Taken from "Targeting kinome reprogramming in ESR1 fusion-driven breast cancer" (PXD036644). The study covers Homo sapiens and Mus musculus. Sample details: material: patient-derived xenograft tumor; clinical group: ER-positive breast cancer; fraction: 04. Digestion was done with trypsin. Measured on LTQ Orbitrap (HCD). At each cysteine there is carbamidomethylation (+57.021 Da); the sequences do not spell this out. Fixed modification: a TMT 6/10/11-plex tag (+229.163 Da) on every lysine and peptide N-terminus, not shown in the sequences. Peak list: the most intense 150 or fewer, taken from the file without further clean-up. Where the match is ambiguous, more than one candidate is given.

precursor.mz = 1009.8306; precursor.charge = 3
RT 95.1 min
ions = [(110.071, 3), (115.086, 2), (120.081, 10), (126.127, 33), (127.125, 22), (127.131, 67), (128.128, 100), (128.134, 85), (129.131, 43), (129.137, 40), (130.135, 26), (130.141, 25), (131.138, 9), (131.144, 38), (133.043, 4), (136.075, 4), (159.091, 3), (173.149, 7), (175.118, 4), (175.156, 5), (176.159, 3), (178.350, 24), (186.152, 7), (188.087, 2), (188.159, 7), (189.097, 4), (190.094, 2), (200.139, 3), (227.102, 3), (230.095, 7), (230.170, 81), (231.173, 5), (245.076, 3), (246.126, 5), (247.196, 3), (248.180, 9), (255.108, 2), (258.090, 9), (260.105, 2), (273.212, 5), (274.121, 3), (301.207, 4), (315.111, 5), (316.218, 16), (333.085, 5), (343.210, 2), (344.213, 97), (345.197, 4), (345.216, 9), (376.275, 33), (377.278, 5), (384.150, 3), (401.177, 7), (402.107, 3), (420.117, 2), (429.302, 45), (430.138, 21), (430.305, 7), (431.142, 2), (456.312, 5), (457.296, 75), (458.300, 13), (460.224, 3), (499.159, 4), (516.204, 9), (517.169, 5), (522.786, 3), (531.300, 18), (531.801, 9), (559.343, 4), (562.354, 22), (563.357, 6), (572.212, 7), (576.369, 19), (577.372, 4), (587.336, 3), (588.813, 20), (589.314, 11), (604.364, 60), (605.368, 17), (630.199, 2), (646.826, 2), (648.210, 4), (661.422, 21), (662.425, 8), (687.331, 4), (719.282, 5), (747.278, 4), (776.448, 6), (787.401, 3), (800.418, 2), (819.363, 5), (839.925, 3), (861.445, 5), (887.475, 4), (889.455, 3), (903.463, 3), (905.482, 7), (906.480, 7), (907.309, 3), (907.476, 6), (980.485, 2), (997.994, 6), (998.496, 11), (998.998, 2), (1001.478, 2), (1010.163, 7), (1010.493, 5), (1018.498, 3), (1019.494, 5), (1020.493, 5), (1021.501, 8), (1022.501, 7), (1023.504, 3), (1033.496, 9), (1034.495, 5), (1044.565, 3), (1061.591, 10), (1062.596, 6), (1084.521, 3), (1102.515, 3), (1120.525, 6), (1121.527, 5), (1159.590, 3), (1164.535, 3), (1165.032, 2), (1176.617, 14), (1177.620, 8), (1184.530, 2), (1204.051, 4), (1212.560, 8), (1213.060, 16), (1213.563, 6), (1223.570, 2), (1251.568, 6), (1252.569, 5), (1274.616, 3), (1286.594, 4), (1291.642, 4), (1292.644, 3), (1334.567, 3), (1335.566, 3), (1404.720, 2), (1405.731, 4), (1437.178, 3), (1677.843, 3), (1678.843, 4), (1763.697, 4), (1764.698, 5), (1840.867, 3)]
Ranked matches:
  NLFPCGDSMVCIIDDREDVWK [0.99]
Elemental formula: C126[13C]8H209N31[15N]2O40S3
Explained intensity: 83%
Bond coverage: 16 of 20
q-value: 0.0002
Order not shown by the fragments: P4-C5, G6-D7, C11-I12, R16-E17
Peak annotations:
120.081,imm F
126.127,tag reporter
127.125,tag reporter
127.131,tag reporter
128.128,tag reporter
128.134,tag reporter
129.131,tag reporter
129.137,tag reporter
130.135,tag reporter
130.141,tag reporter
131.138,tag reporter
131.144,tag reporter
133.043,imm C(cam)
159.091,imm W
230.095,int PC-CO
230.170,tag ion
231.173,tag ion isotope
245.076,int ED
246.126,int CI-CO
258.090,int PC
260.105,int VC
274.121,int CI
315.111,int PCG
316.218,a1
333.085,int CGD
344.213,b1
345.216,b1 isotope
376.275,y1
377.278,y1 isotope
401.177,int DRE
420.117,int CGDS
429.302,a2
430.138,int PCGD
430.305,a2 isotope
431.142,int PCGD isotope
457.296,b2
458.300,b2 isotope
516.204,int DDRE
517.169,int PCGDS
522.786,y6-NH3²⁺
531.300,y6²⁺
531.801,y6²⁺ isotope
562.354,y2
563.357,y2 isotope
576.369,a3
577.372,a3 isotope
587.336,b3-NH3
588.813,y7²⁺
589.314,y7²⁺ isotope
604.364,b3
605.368,b3 isotope
648.210,int PCGDSM
661.422,y3
662.425,y3 isotope
776.448,y4
861.445,b5
887.475,y5-H2O
997.994,y14²⁺
998.496,y14²⁺ isotope
998.998,y14²⁺ 2nd isotope
1033.496,b7
1034.495,b7 isotope
1044.565,y6-NH3
1061.591,y6
1062.596,y6 isotope
1102.515,b8-H2O
1120.525,b8
1121.527,b8 isotope
1159.590,y7-NH3
1176.617,y7
1177.620,y7 isotope
1204.051,y18-NH3²⁺
1212.560,y18²⁺
1213.060,y18²⁺ isotope
1213.563,y18²⁺ 2nd isotope
1223.570,a9
1251.568,b9
1252.569,b9 isotope
1274.616,y8-NH3
1291.642,y8
1292.644,y8 isotope
1404.720,y9
1405.731,y9 isotope
1677.843,y11
1678.843,y11 isotope